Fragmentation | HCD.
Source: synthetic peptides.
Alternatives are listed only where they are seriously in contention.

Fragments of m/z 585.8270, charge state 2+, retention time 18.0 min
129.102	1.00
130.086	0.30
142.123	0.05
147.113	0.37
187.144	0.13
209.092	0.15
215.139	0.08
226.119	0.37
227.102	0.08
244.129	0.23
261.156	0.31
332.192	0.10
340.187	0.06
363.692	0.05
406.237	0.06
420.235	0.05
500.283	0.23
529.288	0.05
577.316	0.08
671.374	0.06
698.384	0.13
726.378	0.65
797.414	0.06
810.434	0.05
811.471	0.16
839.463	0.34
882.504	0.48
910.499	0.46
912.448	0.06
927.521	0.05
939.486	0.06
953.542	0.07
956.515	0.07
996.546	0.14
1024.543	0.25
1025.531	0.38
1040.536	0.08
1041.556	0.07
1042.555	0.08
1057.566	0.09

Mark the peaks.
y1 = 147.113, y2 = 261.156, y3 = 332.192, y6 = 671.374, y8 = 956.515, y9 = 1057.566, y9^2+ = 529.288, b2 = 215.139, b4 = 500.283, b6 = 726.378, b6^2+ = 363.692, b7 = 839.463, b7^2+ = 420.235, b8 = 910.499, b9 = 1024.543, y1-H2O = 129.102, y1-NH3 = 130.086, y2-NH3 = 244.129, y8-NH3 = 939.486, y9-NH3 = 1040.536, a2 = 187.144, a6 = 698.384, a7 = 811.471, a8 = 882.504, a9 = 996.546, precursor-NH3^2+ = 577.316, int PE-H2O = 209.092, int PE = 227.102, int PEL = 340.187

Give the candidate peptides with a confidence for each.
LTERPELANK (99%)

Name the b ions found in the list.
b2, b4, b6, b7, b8 and b9.

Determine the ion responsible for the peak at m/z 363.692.
The ion b6^2+ accounts for m/z 363.692: the first 6 residues (LTERPE), charge 2+.